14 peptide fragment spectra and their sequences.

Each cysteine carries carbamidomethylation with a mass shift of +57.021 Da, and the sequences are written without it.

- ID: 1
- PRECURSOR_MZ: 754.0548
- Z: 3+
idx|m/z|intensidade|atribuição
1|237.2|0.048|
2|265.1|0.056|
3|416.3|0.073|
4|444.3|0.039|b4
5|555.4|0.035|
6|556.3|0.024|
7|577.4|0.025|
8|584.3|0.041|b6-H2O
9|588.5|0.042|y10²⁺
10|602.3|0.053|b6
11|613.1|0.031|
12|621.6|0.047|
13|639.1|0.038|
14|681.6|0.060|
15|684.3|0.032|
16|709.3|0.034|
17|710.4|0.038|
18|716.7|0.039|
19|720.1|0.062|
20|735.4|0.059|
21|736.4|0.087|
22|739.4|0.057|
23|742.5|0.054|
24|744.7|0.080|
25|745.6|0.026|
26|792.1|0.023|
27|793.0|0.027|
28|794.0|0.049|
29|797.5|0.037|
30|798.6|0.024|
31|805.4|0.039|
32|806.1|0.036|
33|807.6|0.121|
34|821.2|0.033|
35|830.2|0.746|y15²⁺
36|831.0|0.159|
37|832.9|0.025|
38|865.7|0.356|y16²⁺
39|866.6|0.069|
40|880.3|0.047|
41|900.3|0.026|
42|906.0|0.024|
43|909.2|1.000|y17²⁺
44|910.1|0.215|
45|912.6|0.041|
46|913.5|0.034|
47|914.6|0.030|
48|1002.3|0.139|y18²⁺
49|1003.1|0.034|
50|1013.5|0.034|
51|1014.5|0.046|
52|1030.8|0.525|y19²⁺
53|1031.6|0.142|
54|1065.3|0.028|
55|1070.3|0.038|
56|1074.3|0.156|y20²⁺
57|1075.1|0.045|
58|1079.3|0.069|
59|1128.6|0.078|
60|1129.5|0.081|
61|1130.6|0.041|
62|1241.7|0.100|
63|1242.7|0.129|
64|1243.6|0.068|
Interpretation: LSGWSAPATLTPEKVTSDMLR 0.99
Residues the ladder does not order: P7-T11, P12-R21

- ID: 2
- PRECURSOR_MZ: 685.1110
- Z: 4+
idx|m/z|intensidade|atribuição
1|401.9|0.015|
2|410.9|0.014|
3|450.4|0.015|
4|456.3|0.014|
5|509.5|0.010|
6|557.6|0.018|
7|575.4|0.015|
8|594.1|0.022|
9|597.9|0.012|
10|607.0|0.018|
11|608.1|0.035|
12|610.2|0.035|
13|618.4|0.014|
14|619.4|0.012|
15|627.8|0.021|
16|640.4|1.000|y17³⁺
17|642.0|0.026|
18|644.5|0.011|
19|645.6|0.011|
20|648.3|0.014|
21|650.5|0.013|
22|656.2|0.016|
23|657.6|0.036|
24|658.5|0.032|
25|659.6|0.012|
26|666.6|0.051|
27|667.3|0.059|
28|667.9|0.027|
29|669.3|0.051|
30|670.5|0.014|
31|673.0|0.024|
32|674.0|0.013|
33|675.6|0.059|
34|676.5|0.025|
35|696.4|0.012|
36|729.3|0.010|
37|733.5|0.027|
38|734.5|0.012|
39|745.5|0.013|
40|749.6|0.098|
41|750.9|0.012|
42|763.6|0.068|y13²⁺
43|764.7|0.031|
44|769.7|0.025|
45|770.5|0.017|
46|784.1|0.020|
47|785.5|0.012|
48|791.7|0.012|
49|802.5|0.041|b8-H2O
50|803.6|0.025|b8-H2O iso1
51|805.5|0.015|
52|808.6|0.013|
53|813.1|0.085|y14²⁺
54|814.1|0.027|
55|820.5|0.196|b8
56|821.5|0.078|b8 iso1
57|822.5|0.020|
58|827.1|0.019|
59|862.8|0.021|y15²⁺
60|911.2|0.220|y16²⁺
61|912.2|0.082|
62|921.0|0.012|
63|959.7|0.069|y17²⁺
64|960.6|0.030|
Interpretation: KVYLASASPPVVYPNVYGVDMPSRK 0.90
Protein: amidophosphoribosyltransferase (CHLRE_05g234638v5, A0A2K3DSL4); Protein's organism: Chlamydomonas reinhardtii; Residues the ladder does not order: K1-S8, Y13-K25

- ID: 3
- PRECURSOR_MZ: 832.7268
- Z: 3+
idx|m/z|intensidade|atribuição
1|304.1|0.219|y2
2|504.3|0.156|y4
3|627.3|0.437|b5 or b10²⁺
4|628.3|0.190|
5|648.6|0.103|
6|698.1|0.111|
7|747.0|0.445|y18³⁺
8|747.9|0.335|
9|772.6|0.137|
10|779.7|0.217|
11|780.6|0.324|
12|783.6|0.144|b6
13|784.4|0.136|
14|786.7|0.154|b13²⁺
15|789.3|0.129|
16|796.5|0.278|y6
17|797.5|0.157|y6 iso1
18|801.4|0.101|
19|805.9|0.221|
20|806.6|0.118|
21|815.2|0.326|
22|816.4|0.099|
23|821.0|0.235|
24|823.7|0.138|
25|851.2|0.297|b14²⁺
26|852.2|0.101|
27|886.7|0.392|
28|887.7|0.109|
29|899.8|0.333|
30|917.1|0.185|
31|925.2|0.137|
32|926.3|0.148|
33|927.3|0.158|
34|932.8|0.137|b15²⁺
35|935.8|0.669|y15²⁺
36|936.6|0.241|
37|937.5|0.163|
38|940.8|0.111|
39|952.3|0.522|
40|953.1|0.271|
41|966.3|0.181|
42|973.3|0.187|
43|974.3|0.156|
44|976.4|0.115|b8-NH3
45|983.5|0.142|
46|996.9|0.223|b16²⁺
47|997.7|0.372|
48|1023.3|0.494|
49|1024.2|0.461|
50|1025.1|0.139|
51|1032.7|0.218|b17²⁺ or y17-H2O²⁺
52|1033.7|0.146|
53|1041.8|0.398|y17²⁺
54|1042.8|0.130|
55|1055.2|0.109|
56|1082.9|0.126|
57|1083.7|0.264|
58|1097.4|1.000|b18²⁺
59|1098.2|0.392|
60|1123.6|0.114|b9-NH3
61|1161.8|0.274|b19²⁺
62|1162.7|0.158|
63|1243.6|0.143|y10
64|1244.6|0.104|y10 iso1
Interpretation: (+42.01)-SERPDRPLFIGNFEYEAEER 0.99
Protein: RRM domain-containing protein (CHLRE_16g674250v5, A0A2K3CVI3); Protein's organism: Chlamydomonas reinhardtii; Residues the ladder does not order: S1-E2, P4-D5, P7-I10, G11-F13, A17-E18

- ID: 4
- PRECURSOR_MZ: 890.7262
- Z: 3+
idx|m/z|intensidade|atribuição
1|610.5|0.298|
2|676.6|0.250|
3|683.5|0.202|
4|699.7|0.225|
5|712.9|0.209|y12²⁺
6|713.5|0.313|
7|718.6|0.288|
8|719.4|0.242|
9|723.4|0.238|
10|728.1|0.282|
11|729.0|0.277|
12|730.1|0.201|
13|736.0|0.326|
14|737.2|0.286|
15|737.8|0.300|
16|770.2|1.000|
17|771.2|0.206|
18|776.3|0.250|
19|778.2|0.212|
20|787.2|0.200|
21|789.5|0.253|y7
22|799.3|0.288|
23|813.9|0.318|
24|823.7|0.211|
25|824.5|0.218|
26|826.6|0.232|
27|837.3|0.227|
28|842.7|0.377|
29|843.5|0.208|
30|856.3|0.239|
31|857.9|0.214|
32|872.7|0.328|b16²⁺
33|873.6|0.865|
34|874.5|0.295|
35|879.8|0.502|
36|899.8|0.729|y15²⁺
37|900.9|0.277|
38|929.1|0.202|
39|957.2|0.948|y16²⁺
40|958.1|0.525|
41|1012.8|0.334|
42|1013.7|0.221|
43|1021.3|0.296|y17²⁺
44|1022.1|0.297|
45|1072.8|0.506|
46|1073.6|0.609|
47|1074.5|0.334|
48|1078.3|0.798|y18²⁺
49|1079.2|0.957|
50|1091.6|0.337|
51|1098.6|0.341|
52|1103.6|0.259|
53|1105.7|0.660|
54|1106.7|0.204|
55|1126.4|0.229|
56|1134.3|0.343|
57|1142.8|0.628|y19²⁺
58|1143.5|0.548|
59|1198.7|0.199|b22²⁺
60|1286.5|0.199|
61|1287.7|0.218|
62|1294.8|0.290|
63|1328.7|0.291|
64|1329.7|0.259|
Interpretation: SGGGQENQDPFETMHEHLTAQTQK 0.90
Protein: Uncharacterized protein (CHLRE_07g350950v5, A0A2K3DLC4); Protein's organism: Chlamydomonas reinhardtii; Residues the ladder does not order: S1-Q5, P10-E12, T13-E16, L18-T22, Q23-K24

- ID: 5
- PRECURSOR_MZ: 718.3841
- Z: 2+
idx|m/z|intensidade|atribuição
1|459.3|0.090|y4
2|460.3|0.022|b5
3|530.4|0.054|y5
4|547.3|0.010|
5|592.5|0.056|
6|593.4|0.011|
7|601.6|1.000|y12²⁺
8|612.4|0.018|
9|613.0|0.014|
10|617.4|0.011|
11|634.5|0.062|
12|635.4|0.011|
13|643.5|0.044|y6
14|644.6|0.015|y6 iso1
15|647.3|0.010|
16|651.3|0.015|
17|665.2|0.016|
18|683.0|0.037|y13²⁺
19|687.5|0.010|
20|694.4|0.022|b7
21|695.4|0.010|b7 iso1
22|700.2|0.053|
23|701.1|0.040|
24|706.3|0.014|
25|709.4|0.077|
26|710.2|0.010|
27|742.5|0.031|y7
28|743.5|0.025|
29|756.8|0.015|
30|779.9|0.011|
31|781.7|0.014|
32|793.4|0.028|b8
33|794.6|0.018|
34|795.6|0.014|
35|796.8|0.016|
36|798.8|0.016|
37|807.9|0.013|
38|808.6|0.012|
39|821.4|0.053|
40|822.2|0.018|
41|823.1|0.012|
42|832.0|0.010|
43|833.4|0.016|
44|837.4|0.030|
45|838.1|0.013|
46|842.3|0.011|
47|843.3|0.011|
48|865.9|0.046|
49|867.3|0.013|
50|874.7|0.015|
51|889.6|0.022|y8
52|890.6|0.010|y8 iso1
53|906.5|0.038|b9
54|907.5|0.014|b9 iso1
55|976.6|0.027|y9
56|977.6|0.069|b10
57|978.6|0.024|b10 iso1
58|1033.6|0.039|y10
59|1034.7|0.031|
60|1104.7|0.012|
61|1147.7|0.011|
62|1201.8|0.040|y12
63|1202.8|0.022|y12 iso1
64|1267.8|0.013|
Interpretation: AYPAGSFVLAGLNR 0.99
Protein: Uncharacterized protein (CHLRE_03g163050v5, A0A2K3DWJ1); Protein's organism: Chlamydomonas reinhardtii; Residues the ladder does not order: P3-A4, G11-R14

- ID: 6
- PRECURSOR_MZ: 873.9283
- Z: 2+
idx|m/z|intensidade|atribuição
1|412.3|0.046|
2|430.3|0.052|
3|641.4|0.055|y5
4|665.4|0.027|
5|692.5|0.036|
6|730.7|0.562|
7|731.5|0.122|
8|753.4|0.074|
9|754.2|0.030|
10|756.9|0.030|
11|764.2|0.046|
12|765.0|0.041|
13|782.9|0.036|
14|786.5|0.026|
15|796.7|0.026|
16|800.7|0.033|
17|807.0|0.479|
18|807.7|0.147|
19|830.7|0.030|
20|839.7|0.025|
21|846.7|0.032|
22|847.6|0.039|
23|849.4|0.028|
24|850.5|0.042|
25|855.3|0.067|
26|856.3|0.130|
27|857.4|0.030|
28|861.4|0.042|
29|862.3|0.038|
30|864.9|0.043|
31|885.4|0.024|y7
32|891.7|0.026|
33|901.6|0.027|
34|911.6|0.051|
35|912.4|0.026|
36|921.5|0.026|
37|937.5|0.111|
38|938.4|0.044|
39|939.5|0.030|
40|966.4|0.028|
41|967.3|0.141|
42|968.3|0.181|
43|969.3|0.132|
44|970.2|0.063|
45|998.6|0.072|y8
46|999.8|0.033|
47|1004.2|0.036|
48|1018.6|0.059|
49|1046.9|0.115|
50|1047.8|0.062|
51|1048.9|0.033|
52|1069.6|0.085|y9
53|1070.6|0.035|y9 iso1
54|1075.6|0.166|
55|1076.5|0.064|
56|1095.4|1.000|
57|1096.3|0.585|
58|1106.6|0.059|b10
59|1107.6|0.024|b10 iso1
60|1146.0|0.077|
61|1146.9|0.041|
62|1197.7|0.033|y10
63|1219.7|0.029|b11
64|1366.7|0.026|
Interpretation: FSEGEKAIEDLFFSK 0.90
Protein: Uncharacterized protein (CHLRE_02g119550v5, A0A2K3E3K1); Protein's organism: Chlamydomonas reinhardtii; Residues the ladder does not order: F1-E5, E9-D10, F12-K15

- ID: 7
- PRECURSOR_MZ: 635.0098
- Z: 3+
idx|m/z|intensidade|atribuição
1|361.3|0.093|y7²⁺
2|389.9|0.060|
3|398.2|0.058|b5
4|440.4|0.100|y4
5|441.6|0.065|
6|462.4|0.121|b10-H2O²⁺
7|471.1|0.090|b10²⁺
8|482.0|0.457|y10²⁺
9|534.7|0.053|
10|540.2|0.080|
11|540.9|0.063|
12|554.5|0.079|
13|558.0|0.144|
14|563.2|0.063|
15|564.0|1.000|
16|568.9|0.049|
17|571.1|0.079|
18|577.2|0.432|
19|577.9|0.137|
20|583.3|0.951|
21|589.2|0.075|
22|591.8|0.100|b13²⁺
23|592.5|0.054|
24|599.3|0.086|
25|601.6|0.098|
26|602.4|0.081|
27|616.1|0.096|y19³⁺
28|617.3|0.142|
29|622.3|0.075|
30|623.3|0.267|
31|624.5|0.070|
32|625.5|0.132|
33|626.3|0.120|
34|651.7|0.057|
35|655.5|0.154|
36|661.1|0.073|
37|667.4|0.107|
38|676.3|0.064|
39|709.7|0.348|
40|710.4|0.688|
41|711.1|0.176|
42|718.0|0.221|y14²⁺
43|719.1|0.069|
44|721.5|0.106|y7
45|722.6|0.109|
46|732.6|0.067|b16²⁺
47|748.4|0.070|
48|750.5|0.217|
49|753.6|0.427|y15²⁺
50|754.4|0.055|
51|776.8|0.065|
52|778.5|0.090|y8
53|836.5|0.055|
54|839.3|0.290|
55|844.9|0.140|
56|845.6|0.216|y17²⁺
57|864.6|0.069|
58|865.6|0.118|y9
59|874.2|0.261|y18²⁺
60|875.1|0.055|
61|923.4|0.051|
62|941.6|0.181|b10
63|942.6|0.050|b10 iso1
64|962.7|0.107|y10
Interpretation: GVGPSATNKEPSGPAIPVPK 0.99
Protein: Wbp11/ELF5/Saf1 N-terminal domain-containing protein (CHLRE_07g348700v5, A0A2K3DL45); Protein's organism: Chlamydomonas reinhardtii; Residues the ladder does not order: P4-S5, T7-E10, P14-I16, P17-K20

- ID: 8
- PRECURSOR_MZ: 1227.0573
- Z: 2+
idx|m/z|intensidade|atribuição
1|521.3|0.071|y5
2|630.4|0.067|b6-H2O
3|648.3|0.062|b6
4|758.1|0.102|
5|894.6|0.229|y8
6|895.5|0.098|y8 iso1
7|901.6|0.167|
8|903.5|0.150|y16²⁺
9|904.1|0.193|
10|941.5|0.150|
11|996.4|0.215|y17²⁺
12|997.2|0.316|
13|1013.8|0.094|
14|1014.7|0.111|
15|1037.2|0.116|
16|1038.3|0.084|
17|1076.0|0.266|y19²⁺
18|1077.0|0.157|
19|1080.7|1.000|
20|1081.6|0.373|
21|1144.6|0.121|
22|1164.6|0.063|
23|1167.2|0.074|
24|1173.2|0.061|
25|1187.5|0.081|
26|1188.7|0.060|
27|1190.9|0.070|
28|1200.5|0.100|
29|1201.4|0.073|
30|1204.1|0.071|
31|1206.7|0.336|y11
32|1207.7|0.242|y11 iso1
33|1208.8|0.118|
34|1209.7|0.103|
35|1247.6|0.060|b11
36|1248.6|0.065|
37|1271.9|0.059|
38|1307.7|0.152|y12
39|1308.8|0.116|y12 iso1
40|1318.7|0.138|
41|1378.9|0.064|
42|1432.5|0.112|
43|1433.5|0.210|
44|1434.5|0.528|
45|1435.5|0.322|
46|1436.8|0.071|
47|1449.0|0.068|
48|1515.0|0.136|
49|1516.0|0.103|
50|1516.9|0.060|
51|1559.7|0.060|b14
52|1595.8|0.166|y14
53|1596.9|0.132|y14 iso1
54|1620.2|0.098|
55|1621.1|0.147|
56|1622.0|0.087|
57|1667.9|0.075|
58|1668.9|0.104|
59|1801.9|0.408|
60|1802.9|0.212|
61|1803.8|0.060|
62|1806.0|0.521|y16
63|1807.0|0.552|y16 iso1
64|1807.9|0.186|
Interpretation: SDTSAWPICQTPTNPLYSAGMR 0.90
Protein: EGF-like domain-containing protein (CHLRE_05g233450v5, A0A2K3DRS9); Protein's organism: Chlamydomonas reinhardtii; Residues the ladder does not order: S1-T3, S4-A5, P7-I8, C9-Q10, P12-N14, P15-Y17, S18-R22

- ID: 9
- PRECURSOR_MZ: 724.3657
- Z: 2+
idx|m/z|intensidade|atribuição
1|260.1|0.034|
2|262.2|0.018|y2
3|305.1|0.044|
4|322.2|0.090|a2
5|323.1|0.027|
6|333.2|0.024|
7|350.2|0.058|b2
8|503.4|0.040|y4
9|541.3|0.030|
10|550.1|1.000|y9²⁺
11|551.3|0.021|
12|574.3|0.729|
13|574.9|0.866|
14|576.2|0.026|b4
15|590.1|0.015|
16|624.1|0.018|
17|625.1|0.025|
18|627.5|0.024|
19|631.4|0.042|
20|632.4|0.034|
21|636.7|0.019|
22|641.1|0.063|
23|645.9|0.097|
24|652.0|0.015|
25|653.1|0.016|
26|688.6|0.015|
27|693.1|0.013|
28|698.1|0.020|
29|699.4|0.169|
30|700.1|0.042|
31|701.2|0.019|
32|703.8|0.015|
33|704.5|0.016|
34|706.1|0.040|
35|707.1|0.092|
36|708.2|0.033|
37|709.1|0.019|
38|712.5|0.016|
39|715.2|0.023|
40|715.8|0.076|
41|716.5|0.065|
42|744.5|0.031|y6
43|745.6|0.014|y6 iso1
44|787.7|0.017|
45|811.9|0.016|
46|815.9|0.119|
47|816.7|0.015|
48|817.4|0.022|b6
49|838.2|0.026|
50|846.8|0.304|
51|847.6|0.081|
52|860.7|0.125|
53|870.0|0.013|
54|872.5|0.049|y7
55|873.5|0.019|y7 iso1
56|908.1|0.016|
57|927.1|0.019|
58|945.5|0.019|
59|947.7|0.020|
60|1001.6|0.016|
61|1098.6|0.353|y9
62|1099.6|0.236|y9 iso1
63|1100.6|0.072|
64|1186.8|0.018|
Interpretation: WYPEQLQQLSR 0.99
Protein: Uncharacterized protein (CHLRE_09g391282v5, A0A2K3DE62); Protein's organism: Chlamydomonas reinhardtii; Residues the ladder does not order: W1-Y2, P3-E4, Q8-L9, S10-R11

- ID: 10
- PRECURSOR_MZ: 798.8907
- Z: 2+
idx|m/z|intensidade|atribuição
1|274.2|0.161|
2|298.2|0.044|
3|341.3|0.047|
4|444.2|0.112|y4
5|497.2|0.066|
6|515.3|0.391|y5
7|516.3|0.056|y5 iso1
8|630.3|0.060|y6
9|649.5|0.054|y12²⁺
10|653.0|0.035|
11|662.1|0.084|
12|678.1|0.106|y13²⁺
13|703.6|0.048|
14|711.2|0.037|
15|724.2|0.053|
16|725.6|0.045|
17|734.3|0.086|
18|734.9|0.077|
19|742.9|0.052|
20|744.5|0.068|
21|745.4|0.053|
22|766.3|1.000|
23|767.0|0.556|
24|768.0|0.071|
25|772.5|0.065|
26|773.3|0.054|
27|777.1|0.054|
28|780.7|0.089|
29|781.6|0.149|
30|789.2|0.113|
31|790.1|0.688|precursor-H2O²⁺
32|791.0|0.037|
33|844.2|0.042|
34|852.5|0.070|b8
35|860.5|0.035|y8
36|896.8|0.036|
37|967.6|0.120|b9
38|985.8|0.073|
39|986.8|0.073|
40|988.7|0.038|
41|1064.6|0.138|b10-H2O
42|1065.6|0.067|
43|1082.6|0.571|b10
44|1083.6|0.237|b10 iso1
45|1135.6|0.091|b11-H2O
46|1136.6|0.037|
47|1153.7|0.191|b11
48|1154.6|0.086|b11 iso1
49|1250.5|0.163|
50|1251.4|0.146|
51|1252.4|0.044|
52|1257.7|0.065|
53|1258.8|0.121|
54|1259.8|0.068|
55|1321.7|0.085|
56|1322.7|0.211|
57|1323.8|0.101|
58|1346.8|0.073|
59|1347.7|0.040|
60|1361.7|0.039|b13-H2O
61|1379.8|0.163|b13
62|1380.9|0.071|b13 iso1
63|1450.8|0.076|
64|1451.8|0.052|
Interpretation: ELGPAIRDDDAPEAK 0.99
Residues the ladder does not order: E1-L2, P4-R7, P12-E13, A14-K15

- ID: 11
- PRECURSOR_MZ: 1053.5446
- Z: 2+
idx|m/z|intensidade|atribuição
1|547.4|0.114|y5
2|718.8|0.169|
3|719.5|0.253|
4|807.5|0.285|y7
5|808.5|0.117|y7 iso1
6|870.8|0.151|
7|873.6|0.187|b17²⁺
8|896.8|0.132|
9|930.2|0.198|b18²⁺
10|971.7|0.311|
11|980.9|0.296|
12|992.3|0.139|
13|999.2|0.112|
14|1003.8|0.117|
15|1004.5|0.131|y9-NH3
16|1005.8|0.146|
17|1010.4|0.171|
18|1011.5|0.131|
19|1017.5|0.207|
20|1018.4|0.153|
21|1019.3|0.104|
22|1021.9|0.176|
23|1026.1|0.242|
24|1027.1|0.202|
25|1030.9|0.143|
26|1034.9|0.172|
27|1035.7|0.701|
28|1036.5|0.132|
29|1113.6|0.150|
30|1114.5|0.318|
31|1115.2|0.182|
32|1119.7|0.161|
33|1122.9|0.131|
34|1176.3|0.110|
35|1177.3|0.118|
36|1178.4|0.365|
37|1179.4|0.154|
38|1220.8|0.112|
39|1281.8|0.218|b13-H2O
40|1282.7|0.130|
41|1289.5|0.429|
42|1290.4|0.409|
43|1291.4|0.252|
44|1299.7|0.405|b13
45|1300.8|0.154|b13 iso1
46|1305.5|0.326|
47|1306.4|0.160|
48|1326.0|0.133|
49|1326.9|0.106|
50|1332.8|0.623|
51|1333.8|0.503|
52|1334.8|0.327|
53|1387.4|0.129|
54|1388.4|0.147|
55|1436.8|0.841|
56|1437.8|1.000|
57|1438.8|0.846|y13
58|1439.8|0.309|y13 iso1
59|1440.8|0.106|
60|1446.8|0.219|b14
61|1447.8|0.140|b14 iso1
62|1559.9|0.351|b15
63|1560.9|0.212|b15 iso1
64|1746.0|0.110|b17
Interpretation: EPIVASASSDKTIFLGELTQ 0.90
Protein: Uncharacterized protein (CHLRE_06g255400v5, A0A2K3DMA3); Protein's organism: Chlamydomonas reinhardtii; Residues the ladder does not order: E1-A7, S8-I13, G16-E17, T19-Q20

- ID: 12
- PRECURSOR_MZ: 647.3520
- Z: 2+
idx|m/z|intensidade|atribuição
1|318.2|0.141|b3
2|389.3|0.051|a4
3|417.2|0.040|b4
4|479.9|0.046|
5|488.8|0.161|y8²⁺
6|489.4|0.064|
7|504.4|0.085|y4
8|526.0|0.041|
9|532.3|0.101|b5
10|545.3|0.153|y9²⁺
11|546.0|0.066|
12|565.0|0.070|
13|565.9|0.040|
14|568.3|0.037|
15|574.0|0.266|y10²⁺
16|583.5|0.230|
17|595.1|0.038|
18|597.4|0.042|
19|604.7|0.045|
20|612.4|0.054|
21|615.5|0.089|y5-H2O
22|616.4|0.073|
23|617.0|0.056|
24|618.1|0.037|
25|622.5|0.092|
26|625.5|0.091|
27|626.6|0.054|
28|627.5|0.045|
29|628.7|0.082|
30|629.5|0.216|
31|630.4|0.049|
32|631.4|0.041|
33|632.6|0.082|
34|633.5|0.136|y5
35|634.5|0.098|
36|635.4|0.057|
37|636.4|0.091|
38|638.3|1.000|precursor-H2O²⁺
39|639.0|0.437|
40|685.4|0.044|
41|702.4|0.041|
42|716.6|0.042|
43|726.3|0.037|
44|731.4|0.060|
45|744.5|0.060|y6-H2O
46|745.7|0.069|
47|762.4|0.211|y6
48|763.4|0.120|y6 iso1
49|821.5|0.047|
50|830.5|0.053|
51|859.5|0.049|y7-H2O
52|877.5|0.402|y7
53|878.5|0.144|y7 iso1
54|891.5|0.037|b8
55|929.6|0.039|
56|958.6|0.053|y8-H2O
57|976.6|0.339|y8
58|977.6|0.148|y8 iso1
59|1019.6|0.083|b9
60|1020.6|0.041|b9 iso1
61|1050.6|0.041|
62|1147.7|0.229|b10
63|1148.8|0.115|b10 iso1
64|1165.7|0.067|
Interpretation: FGIVDEETKKK 0.99
Protein: Uncharacterized protein (CHLRE_03g176100v5, A8IDY8); Protein's organism: Chlamydomonas reinhardtii; Residues the ladder does not order: none

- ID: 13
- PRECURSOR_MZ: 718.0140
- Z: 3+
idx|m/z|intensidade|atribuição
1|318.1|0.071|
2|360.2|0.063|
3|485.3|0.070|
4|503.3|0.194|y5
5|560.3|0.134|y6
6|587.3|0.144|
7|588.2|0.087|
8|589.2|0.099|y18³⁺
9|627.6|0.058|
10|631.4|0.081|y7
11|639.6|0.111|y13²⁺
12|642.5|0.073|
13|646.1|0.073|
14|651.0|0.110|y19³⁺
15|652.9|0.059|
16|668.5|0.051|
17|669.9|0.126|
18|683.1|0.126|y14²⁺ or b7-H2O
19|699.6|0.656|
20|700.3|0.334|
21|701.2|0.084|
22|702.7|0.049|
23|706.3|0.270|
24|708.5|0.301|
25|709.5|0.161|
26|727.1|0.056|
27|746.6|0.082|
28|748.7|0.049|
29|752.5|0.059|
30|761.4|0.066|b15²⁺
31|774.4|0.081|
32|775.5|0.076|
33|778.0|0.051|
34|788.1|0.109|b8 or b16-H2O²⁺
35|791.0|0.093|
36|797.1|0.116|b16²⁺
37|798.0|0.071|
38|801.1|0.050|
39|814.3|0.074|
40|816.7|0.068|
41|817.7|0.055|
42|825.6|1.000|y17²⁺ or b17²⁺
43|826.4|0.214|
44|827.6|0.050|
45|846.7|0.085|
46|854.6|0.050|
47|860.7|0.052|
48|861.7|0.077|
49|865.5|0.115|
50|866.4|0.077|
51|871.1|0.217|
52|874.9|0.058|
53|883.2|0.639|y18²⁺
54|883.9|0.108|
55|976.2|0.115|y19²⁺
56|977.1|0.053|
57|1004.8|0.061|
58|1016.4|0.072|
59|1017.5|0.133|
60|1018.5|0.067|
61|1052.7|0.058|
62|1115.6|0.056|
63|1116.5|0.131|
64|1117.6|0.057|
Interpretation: GSGWDPTSSPHLDALAGAVASR 0.99
Protein: RAP domain-containing protein (CHLRE_04g223150v5, A0A2K3DUD3); Protein's organism: Chlamydomonas reinhardtii; Residues the ladder does not order: G1-G3, D5-S9, P10-L15, A18-R22

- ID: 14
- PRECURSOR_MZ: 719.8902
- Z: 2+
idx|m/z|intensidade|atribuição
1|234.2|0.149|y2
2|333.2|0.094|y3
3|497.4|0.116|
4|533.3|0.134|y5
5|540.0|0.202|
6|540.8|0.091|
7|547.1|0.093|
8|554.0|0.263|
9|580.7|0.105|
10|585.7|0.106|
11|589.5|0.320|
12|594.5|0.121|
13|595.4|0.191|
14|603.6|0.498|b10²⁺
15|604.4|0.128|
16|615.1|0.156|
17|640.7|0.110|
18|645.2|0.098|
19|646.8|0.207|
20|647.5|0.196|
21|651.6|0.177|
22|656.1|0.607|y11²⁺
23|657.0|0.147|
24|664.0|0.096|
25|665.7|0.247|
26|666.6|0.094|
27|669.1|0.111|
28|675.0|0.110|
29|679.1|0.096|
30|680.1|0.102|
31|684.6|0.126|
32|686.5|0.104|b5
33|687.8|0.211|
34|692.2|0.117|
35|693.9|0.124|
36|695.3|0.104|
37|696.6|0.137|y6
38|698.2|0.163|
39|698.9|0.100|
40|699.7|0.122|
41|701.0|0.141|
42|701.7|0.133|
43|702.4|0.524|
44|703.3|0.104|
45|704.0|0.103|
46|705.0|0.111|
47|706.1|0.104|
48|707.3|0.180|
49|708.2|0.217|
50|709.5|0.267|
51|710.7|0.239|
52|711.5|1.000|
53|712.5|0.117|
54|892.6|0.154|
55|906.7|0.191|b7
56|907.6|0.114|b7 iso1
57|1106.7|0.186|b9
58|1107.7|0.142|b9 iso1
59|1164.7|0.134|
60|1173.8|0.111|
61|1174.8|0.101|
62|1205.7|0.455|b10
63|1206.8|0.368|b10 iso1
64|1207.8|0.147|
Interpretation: KRQICGYSLVSK 0.99
Protein: Uncharacterized protein (CHLRE_02g143367v5, A0A2K3E4J9); Protein's organism: Chlamydomonas reinhardtii; Residues the ladder does not order: R2-C5, S8-L9, S11-K12

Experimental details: The specimen is from Chlamydomonas reinhardtii. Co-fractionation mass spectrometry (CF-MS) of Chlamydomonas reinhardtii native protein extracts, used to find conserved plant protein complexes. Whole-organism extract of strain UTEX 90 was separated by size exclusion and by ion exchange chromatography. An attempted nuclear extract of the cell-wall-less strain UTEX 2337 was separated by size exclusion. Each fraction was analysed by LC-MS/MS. Sample details: run type: fraction series; strain: UTEX 2337 (cell wall-less); material: whole cells; extract: nuclear extract (CelLytic PN kit); method: size exclusion fractionation (BioSep-SEC-s4000), Orbitrap Fusion; fraction: 34. Peptides were generated by digestion with trypsin. Fragment tolerance: 0.5 m/z.